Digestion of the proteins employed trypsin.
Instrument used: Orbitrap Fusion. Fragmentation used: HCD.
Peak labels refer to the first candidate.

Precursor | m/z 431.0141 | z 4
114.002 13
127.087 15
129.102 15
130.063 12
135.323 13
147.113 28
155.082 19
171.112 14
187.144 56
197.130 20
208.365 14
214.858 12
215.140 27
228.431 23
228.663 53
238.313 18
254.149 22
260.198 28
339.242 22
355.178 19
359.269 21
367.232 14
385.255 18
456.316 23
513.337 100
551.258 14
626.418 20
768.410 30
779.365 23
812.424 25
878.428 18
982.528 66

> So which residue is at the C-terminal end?
That is lysine (K).

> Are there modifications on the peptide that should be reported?
Negative.

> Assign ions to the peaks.
internal GP-CO (127.087) | y1-H2O (129.102) | y1 (147.113) | internal GP (155.082) | internal LG (171.112) | a2 (187.144) | b2-H2O (197.130) | b2 (215.140) | y4²⁺ (228.663) | internal GPV (254.149) | y2 (260.198) | internal PAW (355.178) | y3 (359.269) | internal LGPV (367.232) | y4 (456.316) | y5 (513.337) | y6 (626.418) | b7 (812.424) | b9 (982.528)

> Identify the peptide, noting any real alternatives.
TIDKPAWLGLLGPVIK, firm, 99%

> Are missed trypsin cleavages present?
There are none.

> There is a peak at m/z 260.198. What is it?
What appears at m/z 260.198 is y2, namely the last 2 residues (IK), charge 1+.